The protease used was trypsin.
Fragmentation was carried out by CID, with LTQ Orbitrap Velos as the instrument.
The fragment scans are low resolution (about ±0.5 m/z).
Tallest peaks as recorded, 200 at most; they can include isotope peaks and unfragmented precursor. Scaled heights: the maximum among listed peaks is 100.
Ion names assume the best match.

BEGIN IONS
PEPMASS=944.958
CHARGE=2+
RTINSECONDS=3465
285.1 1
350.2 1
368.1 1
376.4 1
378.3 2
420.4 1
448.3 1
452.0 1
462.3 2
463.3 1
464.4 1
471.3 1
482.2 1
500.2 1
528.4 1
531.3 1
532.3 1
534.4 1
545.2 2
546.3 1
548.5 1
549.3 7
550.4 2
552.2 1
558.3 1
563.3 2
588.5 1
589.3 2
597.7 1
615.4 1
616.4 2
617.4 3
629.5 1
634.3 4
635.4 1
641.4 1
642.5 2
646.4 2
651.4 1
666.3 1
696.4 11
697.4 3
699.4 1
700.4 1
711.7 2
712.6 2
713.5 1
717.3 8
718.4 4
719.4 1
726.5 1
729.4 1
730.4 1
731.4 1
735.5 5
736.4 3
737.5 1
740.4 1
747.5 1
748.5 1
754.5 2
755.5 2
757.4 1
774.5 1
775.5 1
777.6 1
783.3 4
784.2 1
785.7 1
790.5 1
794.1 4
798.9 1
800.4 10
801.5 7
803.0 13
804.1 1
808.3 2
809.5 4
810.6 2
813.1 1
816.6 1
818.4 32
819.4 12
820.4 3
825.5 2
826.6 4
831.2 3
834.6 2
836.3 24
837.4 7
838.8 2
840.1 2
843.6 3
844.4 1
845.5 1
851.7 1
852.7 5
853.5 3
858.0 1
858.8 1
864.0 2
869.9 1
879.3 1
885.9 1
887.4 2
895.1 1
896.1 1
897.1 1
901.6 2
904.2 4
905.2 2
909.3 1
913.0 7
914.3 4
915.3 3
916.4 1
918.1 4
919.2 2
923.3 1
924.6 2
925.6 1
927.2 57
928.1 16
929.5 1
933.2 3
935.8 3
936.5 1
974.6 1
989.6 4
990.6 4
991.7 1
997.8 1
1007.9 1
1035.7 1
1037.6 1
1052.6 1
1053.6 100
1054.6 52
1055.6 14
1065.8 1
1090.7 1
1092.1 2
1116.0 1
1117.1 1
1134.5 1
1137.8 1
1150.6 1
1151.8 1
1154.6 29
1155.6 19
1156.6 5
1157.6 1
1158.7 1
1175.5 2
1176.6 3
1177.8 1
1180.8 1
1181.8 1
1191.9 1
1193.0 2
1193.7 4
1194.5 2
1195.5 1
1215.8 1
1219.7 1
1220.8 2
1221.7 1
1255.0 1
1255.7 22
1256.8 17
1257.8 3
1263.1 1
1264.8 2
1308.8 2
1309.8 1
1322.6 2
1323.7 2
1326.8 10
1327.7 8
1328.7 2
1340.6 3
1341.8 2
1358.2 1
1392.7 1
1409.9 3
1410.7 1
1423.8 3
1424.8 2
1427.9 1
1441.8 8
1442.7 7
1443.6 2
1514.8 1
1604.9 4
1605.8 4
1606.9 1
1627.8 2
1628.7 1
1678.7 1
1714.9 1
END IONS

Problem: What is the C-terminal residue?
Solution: R = arginine.

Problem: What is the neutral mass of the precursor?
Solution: Using (m/z − 1.00728) × 2, the mass is 1887.901 Da.

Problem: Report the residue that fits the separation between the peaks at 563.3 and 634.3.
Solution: Subtraction gives 71.0, which matches the residue mass of alanine (A) (71.0).

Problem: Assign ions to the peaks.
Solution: y5+ = 549.3; y5+ isotope = 550.4; b5+ = 563.3; b6-NH3+ = 617.4; b6+ = 634.3; b6+ isotope = 635.4; y6+ = 696.4; y6+ isotope = 697.4; b7-H2O+ = 717.3; b7+ = 735.5; y14++ = 803.0; y7+ = 809.5; y7+ isotope = 810.6; b8-H2O+ = 818.4; b8+ = 836.3; b8+ isotope = 837.4; y15++ = 852.7; y9+ = 1053.6; y9+ isotope = 1054.6; y10+ = 1154.6; y10+ isotope = 1155.6; b11-NH3+ = 1176.6; b11-NH3+ isotope = 1177.8; b11+ = 1193.7; b11+ isotope = 1194.5; y11+ = 1255.7; y11+ isotope = 1256.8; b12-H2O+ = 1322.6; b12-H2O+ isotope = 1323.7; y12+ = 1326.8; y12+ isotope = 1327.7; b12+ = 1340.6; b12+ isotope = 1341.8; y13-H2O+ = 1423.8; y13-H2O+ isotope = 1424.8; y13+ = 1441.8; y13+ isotope = 1442.7; y14+ = 1604.9; y14+ isotope = 1605.8; b15+ = 1627.8; b15+ isotope = 1628.7

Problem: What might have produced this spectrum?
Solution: GQVYDATTPM(ox)IFSSLSR
Reliability: 0.99

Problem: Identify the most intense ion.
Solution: The signal at m/z 1053.6 is annotated y9+: the last 9 residues (PMIFSSLSR), charge 1+.